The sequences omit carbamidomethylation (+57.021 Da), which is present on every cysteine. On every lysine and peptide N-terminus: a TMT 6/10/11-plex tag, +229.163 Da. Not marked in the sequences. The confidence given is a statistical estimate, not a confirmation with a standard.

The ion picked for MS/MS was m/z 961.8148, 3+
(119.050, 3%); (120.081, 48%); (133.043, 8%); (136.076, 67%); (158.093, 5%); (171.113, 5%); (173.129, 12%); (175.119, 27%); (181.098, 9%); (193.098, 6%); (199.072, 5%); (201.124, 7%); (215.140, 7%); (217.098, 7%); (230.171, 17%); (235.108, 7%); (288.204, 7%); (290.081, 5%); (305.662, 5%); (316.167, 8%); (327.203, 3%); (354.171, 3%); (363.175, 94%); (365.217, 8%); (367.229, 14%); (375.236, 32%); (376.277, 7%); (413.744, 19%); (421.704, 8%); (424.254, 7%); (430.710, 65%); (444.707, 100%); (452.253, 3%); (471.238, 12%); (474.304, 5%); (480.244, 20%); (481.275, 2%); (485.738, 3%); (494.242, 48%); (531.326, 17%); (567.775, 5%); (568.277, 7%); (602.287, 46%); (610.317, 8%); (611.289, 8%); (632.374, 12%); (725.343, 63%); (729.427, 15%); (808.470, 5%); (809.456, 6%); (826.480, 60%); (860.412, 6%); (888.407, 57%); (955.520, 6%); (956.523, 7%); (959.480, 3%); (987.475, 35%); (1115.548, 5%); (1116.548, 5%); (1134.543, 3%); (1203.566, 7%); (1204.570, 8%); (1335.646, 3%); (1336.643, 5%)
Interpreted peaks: immonium F at 120.081, immonium C(cam) at 133.043, immonium Y at 136.076, y1-NH3+ at 158.093, int SL-CO at 173.129, y1+ at 175.119, int SL at 201.124, int LT at 215.140, int FS-H2O at 217.098, intact tag at 230.171, int FS at 235.108, y2+ at 288.204, int CE at 290.081, b4++ at 305.662, b5-H2O++ at 354.171, b5++ at 363.175, y7++ at 365.217, b1+ at 367.229, y3+ at 375.236, y8++ at 413.744, b2+ at 424.254, b6++ at 444.707, int PPTGV at 452.253, y4+ at 474.304, b3+ at 481.275, b7++ at 494.242, y5+ at 531.326, b8++ at 567.775, b9-H2O++ at 602.287, b4+ at 610.317, b9++ at 611.289, y6+ at 632.374, b5+ at 725.343, y7+ at 729.427, y8-H2O+ at 808.470, y8-NH3+ at 809.456, y8+ at 826.480, a6+ at 860.412, b6+ at 888.407, y9+ at 955.520, y9+ M+1 at 956.523, a7+ at 959.480, b7+ at 987.475, y10+ at 1115.548, y10+ M+1 at 1116.548, b8+ at 1134.543, b9-H2O+ at 1203.566, b9-H2O+ M+1 at 1204.570, y12+ at 1335.646
Proposed peptide: HGGEDYVFSLLTGYCEPPTGVSLR
Estimated confidence: 0.99
Modified residues: only the fixed ones
Formula: C126[13C]4H196N31[15N]O40S
Calculated monoisotopic mass: 2882.4112 Da
Precursor error: +3.9 ppm
Explained intensity: 85%
Bond coverage: 20 of 23
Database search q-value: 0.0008
From protein: Cytochrome c1, heme protein, mitochondrial (Cyc1, Q9D0M3)
Precursor neutral mass: 2882.423 Da
Residues whose order the peaks leave open: L10-T12, G13-Y14

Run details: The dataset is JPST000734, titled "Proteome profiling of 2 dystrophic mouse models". In terms of species, the sample is from Mus musculus. For digestion, trypsin was used. Fragmentation was carried out by HCD, with Q Exactive as the instrument.